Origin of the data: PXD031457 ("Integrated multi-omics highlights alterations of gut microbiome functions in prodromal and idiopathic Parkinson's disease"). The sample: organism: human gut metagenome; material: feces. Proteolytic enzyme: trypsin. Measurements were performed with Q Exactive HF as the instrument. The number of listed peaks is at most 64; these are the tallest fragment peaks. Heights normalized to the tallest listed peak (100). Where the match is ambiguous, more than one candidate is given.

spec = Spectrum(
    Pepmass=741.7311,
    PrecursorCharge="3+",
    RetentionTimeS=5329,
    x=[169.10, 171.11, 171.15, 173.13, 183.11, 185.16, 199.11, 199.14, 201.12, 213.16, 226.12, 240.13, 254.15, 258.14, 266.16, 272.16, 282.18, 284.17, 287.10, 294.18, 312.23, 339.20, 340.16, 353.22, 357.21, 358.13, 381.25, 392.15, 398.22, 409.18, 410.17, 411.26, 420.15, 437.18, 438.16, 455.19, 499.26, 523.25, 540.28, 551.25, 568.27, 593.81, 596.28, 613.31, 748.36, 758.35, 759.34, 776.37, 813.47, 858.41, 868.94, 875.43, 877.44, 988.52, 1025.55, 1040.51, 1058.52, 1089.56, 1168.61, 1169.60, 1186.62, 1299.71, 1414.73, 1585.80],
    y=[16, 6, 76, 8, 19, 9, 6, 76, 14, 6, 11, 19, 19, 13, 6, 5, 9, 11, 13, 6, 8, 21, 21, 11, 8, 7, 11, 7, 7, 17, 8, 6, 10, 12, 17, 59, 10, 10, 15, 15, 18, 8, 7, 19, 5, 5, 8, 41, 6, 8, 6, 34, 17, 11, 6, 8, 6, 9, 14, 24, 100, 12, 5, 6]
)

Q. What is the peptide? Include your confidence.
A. VVISAPAGNDLPTIVYNTNHK
Confidence: 99%
Alternatives: none

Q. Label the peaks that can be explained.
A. y2 (284.17), y3 (398.22), y4 (499.26), y5 (613.31), y6 (776.37), y7 (875.43), y8 (988.52), y9 (1089.56), y10 (1186.62), y10^2 (593.81), y11 (1299.71), y12 (1414.73), y14 (1585.80), y16^2 (877.44), b2 (199.14), b3 (312.23), y2-H2O (266.16), y5-NH3 (596.28), y6-H2O (758.35), y6-NH3 (759.34), y7-NH3 (858.41), y10-H2O (1168.61), y10-NH3 (1169.60), y16-NH3^2 (868.94), b4-H2O (381.25), a2 (171.15), int(AP) (169.10), int(PT-CO) (171.11), int(IS-CO) (173.13), int(IS-H2O) (183.11), int(VI-CO) (185.16), int(PT) (199.11), int(IS) (201.12), int(VI) (213.16), int(PAG) (226.12), int(APA) (240.13), int(ISA-H2O) (254.15), int(ISA) (272.16), int(GND) (287.10), int(PAGN) (340.16), int(AGND) (358.13), int(PTIV) (411.26), int(PAGND) (455.19), int(PAGNDL) (568.27)

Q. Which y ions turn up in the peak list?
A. y2, y3, y4, y5, y6, y7, y8, y9, y10, y11, y12, y14 and y16.

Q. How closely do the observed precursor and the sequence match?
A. +0.9 ppm, based on a calculated m/z of 741.7305.